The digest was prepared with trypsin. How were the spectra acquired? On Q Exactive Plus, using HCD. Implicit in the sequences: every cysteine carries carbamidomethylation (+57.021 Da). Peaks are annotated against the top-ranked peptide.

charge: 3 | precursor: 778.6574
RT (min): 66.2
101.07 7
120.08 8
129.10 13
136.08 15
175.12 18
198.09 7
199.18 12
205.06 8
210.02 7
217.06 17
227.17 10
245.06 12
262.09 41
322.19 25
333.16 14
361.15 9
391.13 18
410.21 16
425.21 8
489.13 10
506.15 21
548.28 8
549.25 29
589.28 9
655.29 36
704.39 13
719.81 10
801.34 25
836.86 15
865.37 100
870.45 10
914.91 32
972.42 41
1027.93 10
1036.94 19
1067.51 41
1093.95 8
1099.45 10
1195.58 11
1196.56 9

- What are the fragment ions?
  y1 +R = 175.12; y2 +F = 322.19; y4 +PE = 548.28; y5 +R = 704.39; y6²⁺ +D = 410.21; y8²⁺ +YD = 549.25; y10²⁺ +PD = 655.29; y11²⁺ +E = 719.81; y12²⁺ +Y = 801.34; y13²⁺ +A = 836.86; y14²⁺ +G = 865.37; y15²⁺ +V = 914.91; y16²⁺ +D = 972.42; y17²⁺ +E = 1036.94; b2 +M[Oxidation]N = 262.09; b3 +E = 391.13; b4 +D = 506.15; y17-H2O²⁺ = 1027.93; b2-CH4SO = 198.09; b2-NH3 = 245.06; b4-NH3 = 489.13; imm. F = 120.08; imm. Y = 136.08

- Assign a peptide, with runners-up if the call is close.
  1. M[Oxidation]NEDVGAYEPDYDDRPEFR | 99%

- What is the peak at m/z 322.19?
  The ion at m/z 322.19 is y2, corresponding to the last 2 residues (FR), charge 1+.

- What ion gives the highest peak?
  m/z 865.37 is labelled y14²⁺, which refers to the last 14 residues (GAYEPDYDDRPEFR), charge 2+.